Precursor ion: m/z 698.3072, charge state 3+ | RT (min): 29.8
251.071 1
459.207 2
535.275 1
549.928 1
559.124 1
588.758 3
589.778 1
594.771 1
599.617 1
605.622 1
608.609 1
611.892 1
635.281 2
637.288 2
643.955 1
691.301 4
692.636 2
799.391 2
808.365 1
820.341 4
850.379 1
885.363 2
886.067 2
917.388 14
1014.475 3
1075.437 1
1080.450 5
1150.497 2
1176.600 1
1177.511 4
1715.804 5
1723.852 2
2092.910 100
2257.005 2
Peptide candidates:
* M(diox)DVTDKYKYPEGSDQER: 35%
Measured neutral mass: 2091.900 Da
Fragment ions: 2092.910 [prec], 917.388 [y8], 1080.450 [y9], 1715.804 [y14], 820.341 [y7], 691.301 [y6], 588.758 [b9^2+], 692.636 [prec-NH3^3+], 637.288 [b10^2+], 885.363 [b7], 459.207 [y8^2+], 605.622 [y15^3+], 251.071 [a2]

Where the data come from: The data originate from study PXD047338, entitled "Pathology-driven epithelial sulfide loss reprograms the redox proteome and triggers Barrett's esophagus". Sampled organism(s): Homo sapiens. The sample: material: esophageal biopsy. The proteins were cleaved with trypsin. Spectra were acquired on timsTOF Pro 2.